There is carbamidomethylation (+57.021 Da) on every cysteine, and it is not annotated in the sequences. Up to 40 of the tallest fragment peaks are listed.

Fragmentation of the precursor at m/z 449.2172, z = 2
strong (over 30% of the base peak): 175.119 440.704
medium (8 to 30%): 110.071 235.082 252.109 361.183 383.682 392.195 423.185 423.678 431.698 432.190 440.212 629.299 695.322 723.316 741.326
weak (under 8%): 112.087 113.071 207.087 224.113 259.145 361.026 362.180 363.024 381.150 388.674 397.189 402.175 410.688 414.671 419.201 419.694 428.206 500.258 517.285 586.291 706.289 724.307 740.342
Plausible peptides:
- NHERGER (prob. 0.98)
Modifications: none; Elemental formula: C34H56N16O13; Error: -1.6 ppm; Bonds covered: 5 of 6; Protein: Sodium/potassium-transporting ATPase subunit beta-1 (Atp1b1, P14094); Neutral mass: 896.420 Da; Termini: one end was not made by the enzyme; Residues the ladder does not order: G5-E6
What each peak is: immonium H at 110.071, immonium R-NH3 at 112.087, y(1) at 175.119, a(2) at 224.113, b(2)-NH3 at 235.082, b(2) at 252.109, y(4) 2+ at 259.145, y(3) at 361.183, b(3) at 381.150, y(6)-NH3 2+ at 383.682, y(6) 2+ at 392.195, precursor-H2O 2+ at 440.212, precursor-NH3 2+ at 440.704, y(4)-NH3 at 500.258, y(4) at 517.285, y(5)-NH3 at 629.299, a(6) at 695.322, b(6)-NH3 at 706.289, b(6) at 723.316

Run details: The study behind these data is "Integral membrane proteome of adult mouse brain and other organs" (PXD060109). organism=Mus musculus. Enzymatic digestion was performed using trypsin.